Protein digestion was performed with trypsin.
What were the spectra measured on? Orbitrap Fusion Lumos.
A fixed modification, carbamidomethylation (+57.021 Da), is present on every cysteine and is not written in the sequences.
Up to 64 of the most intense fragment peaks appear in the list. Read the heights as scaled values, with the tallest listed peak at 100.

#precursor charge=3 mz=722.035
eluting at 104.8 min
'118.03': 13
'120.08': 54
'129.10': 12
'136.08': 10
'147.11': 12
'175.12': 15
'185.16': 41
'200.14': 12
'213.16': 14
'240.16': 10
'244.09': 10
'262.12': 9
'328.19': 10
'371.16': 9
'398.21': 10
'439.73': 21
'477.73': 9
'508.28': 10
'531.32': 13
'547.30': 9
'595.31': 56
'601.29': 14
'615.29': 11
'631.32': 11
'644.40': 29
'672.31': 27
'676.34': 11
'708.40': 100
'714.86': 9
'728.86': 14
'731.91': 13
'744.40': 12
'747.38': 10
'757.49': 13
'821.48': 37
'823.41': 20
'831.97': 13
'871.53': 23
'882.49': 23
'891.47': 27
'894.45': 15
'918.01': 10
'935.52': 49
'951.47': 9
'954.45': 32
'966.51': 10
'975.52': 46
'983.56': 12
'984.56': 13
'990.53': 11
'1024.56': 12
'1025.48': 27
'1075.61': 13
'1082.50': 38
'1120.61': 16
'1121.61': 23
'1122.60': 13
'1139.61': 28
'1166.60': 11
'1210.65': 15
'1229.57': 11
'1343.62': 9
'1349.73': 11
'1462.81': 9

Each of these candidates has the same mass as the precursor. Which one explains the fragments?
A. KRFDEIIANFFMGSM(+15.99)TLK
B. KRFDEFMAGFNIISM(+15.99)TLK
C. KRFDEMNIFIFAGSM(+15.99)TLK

Answer B: KRFDEFMAGFNIISM(+15.99)TLK.

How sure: near certain, 99%
Interpreted peaks: 708.40 y6, 595.31 y5, 120.08 immonium F, 935.52 y8, 1082.50 b9, 821.48 y7, 954.45 b7, 644.40 y6-CH4SO, 1139.61 y10, 672.31 b11++, 1025.48 b8, 871.53 y8-CH4SO, 823.41 b6, 1210.65 y11, 728.86 b12++, 1075.61 y10-CH4SO, 531.32 y5-CH4SO, 757.49 y7-CH4SO, 129.10 y1-H2O, 147.11 y1, 1229.57 b10, 615.29 b10++, 676.34 b5, 508.28 y4, 262.12 int. FN, 547.30 b4, 1343.62 b11, 477.73 b7++